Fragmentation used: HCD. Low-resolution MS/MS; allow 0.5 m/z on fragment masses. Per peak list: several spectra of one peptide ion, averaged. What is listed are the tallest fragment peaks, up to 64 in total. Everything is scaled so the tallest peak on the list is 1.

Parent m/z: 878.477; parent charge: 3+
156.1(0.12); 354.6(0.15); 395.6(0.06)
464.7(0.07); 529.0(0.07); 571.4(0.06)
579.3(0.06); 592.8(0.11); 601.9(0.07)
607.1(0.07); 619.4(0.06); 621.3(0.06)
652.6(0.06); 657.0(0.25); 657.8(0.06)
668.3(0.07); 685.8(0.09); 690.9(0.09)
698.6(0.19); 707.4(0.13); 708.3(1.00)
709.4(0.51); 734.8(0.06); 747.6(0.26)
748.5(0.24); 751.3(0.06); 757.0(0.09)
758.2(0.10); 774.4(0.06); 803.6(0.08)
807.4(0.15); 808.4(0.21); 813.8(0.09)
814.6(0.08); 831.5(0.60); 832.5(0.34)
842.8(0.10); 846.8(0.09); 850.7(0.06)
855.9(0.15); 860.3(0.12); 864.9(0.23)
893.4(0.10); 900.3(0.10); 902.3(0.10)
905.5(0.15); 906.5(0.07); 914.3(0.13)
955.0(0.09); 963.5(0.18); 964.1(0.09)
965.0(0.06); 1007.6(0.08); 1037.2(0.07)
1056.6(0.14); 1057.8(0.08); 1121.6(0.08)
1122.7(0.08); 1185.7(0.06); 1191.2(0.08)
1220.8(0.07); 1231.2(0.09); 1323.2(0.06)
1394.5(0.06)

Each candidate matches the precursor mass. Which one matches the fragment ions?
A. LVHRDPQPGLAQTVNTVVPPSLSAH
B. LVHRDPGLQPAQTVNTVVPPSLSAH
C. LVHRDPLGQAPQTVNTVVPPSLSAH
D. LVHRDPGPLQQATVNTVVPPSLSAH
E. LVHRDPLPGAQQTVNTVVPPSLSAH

Best fit: E

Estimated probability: 99%
Annotated peaks: 156.1 [y1], 708.3 [y7], 354.6 [y7 2+], 807.4 [y8], 1007.6 [y10], 1121.6 [y11], 1220.8 [y12], 902.3 [y18 2+], 621.3 [b5], 831.5 [b7], 464.7 [b8 2+], 1056.6 [b10], 529.0 [b10 2+], 592.8 [b11 2+], 657.0 [b12 2+], 757.0 [b14 2+], 813.8 [b15 2+], 864.9 [b16 2+], 914.3 [b17 2+], 963.5 [b18 2+], 601.9 [y12-H2O 2+], 652.6 [y13-H2O 2+], 707.4 [b13 2+ or b20 3+], 893.4 [y18-NH3 2+ or y18-H2O 2+], 905.5 [b17-NH3 2+ or b17-H2O 2+], 955.0 [b18-NH3 2+ or b18-H2O 2+], 709.4 [y7 M+1], 832.5 [b7 M+1]